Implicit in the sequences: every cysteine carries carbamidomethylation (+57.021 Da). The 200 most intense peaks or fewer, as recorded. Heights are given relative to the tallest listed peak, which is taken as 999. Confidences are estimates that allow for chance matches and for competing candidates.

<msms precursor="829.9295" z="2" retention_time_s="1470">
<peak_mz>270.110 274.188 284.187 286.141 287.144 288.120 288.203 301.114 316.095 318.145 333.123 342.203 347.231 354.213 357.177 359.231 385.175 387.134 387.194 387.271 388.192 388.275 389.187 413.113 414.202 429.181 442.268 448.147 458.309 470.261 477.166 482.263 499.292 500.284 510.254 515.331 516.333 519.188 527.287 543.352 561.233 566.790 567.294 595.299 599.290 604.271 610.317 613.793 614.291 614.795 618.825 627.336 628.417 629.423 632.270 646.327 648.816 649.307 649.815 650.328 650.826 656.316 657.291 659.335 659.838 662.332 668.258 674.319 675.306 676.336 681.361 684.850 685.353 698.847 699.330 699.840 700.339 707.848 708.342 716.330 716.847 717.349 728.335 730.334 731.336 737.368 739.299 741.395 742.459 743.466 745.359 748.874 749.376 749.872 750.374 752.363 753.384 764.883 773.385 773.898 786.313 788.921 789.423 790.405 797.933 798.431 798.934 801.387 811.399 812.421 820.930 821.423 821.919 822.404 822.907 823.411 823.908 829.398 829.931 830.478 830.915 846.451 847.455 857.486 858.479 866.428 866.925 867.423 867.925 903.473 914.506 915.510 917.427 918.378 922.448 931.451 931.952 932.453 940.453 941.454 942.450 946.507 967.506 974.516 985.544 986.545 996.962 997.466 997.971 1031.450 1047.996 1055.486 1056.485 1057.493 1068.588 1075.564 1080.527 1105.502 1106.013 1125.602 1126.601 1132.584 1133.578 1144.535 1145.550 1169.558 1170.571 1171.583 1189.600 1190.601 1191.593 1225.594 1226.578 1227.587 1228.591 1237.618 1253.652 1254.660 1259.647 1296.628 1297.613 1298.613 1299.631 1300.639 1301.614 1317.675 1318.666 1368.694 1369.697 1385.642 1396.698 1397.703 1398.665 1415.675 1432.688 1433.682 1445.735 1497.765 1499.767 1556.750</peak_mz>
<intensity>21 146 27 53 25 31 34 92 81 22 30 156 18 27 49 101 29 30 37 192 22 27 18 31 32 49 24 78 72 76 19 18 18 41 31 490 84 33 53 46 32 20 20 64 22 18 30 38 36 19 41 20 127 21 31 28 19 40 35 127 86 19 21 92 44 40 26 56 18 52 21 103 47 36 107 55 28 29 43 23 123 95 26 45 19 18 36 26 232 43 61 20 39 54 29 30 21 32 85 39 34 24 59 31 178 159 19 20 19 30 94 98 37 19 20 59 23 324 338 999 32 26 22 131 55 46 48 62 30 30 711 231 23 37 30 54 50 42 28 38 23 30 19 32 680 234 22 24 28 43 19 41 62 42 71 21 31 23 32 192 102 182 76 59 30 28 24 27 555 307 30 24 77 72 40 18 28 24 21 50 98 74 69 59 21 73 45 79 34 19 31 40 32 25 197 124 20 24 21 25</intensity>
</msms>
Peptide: LLDQGM[Oxidation]AGDNIGALVR [high]
Theoretical neutral mass: 1657.8458 Da
Mass error: -0.8 ppm
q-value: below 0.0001
Precursor neutral mass: 1657.844 Da
Residues whose order the peaks leave open: V15-R16
Marked peaks: 274.19 [y2], 301.11 [internal DQG], 333.12 [internal QGM[Oxidation]], 342.20 [b3], 357.18 [internal LDQ], 387.27 [y3], 388.28 [y3 isotope], 414.20 [internal LDQG], 442.27 [a4], 458.31 [y4], 470.26 [b4], 499.29 [a5], 510.25 [b5-NH3], 515.33 [y5], 516.33 [y5 isotope], 527.29 [b5], 566.79 [y11(2+)], 567.29 [y11(2+) isotope], 595.30 [y12(2+)], 610.32 [b6-CH4SO], 627.34 [y13-CH4SO(2+)], 628.42 [y6], 629.42 [y6 isotope], 646.33 [a6], 650.33 [y13-H2O(2+)], 650.83 [y13-H2O(2+) isotope], 656.32 [b6-H2O], 657.29 [b6-NH3], 659.34 [y13(2+)], 659.84 [y13(2+) isotope], 674.32 [b6], 681.36 [b7-CH4SO], 684.85 [y14-CH4SO(2+)], 685.35 [y14-CH4SO(2+) isotope], 707.85 [y14-H2O(2+)], 708.34 [y14-NH3(2+)], 716.85 [y14(2+)], 717.35 [y14(2+) isotope], 728.34 [b7-NH3], 741.40 [y15-CH4SO(2+)], 742.46 [y7], 743.47 [y7 isotope], 745.36 [b7], 764.88 [y15-NH3(2+)], 773.39 [y15(2+)], 797.93 [prec-CH4SO(2+)], 798.43 [prec-CH4SO(2+) isotope], 798.93 [prec-CH4SO(2+) 2nd isotope], 820.93 [prec-H2O(2+)], 829.93 [prec(2+)], 857.49 [y8], 914.51 [y9], 915.51 [y9 isotope], 985.54 [y10], 986.55 [y10 isotope], 1031.45 [b10], 1068.59 [y11-CH4SO], 1080.53 [b11-CH4SO], 1125.60 [y12-CH4SO], 1126.60 [y12-CH4SO isotope], 1132.58 [y11], 1133.58 [y11 isotope], 1144.54 [b11], 1171.58 [y12-H2O], 1189.60 [y12], 1190.60 [y12 isotope], 1317.68 [y13], 1368.69 [y14-CH4SO], 1369.70 [y14-CH4SO isotope], 1415.68 [y14-NH3], 1432.69 [y14], 1433.68 [y14 isotope]

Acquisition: This one is from Myxococcus xanthus. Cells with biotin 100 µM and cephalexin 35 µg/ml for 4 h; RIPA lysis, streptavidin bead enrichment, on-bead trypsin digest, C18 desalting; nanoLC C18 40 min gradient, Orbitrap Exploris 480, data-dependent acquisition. Experimental condition: material: cells; treatment: biotin 100 µM and cephalexin 35 µg/ml; time: 4 h; medium: 1% CTT liquid medium; extract: streptavidin enrichment of biotinylated proteins, on-bead tryptic digest. Protein cleavage by trypsin. Spectra were recorded on Orbitrap Exploris 480 using HCD fragmentation.